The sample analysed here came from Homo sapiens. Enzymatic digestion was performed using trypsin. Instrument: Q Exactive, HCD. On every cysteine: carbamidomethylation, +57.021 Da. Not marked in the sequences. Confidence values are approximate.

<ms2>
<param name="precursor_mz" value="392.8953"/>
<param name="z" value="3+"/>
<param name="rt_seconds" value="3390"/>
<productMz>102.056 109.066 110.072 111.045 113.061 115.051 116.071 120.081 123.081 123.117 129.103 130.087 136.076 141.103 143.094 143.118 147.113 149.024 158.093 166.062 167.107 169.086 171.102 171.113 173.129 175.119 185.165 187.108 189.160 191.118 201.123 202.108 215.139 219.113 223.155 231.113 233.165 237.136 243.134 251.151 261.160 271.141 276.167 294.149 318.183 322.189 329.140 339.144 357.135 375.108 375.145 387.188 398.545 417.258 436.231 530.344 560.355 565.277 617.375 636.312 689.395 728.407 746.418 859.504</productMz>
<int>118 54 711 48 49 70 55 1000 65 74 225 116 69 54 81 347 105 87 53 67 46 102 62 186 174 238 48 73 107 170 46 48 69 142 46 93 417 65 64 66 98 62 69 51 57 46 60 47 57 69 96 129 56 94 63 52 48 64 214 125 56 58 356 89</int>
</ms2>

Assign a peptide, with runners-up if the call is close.
VAFIESLK(+114.04)R
Certainty: secure

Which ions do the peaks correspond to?
102.056 imm E, 120.081 imm F, 143.118 a2, 158.093 y1-17, 171.113 b2, 175.119 y1, 318.183 b3, 417.258 y2, 530.344 y3, 617.375 y4, 728.407 y5-18, 746.418 y5, 859.504 y6

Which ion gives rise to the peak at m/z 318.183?
The ion b3 accounts for m/z 318.183: the first 3 residues (VAF), charge 1+.

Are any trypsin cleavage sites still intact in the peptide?
No, none.

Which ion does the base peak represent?
m/z 120.081: imm F, the immonium ion of phenylalanine.